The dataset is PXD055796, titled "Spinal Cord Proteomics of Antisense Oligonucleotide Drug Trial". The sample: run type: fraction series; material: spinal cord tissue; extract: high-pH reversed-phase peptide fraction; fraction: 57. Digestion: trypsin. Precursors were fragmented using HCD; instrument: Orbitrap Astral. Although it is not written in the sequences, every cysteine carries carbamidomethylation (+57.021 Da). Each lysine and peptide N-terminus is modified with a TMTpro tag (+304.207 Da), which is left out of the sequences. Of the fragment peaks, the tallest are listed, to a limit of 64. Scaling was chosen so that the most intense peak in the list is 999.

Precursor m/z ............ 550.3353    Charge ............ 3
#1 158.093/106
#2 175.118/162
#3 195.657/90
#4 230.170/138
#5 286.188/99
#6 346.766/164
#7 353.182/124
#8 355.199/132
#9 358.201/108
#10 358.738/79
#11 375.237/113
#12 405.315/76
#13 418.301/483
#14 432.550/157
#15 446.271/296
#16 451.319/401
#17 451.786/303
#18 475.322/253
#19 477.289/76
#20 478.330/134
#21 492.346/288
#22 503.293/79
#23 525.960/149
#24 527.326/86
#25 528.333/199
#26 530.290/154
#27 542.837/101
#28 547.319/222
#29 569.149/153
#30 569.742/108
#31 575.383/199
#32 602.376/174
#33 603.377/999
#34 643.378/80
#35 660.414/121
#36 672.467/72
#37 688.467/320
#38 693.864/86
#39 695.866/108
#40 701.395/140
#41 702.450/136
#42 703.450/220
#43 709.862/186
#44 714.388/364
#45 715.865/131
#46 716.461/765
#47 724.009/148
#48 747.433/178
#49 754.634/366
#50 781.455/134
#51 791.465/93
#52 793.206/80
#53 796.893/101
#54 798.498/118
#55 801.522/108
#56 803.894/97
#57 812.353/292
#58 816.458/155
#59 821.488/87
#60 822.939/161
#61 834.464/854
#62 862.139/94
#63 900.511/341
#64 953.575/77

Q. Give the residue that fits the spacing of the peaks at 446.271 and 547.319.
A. The gap is 101.048, which matches threonine (T), residue mass 101.048.

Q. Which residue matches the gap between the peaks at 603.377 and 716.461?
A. The residue matching the gap of 113.084 is leucine or isoleucine (L/I), residue mass 113.084.

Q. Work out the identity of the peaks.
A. 175.12 -> y1 +R, 375.24 -> y3 +SL, 446.27 -> y4 +A, 547.32 -> y5 +T, 747.43 -> y7 +SI, 834.46 -> y8 +S, 418.30 -> b1 +I, 475.32 -> b2 +G, 603.38 -> b3 +Q, 716.46 -> b4 +I, 158.09 -> y1-NH3, 530.29 -> y5-NH3, 643.38 -> y6-NH3, 816.46 -> y8-H2O, 798.50 -> b5-NH3, 575.38 -> a3, 688.47 -> a4

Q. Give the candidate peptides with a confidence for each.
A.
#1 IGQIVSSITASLR 99%